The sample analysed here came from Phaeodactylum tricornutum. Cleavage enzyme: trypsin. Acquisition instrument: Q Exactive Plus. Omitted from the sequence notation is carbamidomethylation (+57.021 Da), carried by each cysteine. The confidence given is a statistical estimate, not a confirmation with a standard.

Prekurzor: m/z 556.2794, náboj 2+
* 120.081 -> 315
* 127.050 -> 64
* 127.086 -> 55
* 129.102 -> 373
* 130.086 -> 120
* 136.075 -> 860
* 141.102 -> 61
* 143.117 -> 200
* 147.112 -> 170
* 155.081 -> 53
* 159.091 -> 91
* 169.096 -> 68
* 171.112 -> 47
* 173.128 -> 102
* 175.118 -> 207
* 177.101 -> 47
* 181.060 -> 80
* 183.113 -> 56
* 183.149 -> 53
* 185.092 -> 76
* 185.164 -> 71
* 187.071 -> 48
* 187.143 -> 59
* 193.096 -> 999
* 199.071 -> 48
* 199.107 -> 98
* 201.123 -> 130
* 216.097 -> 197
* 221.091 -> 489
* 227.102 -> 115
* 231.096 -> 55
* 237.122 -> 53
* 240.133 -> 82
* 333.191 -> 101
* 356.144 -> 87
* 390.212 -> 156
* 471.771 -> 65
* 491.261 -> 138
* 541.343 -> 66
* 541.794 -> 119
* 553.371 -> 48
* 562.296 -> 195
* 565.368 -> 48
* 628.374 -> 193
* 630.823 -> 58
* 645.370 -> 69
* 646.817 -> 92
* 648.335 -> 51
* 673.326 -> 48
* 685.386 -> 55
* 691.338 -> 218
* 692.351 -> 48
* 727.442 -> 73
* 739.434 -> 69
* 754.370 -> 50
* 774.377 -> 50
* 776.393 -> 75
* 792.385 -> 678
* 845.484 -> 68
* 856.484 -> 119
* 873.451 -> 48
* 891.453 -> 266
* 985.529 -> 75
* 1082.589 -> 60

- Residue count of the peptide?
  10 residues long.

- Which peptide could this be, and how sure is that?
  GYVTEATGWK (prob. 90%)

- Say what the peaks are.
  147.112,y(1)
333.191,y(2)
390.212,y(3)
491.261,y(4)
562.296,y(5)
691.338,y(6)
792.385,y(7)
891.453,y(8)
221.091,b(2)
129.102,y(1)-18
130.086,y(1)-17
673.326,y(6)-18
774.377,y(7)-18
873.451,y(8)-18
193.096,a(2)
173.128,VT-28 internal
183.113,VT-18 internal
201.123,VT internal
231.096,TE internal
136.075,Y immonium
159.091,W immonium

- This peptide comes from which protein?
  Uncharacterized protein (PHATRDRAFT_49764, B7GBT9), residues 178 to 187.

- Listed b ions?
  b2.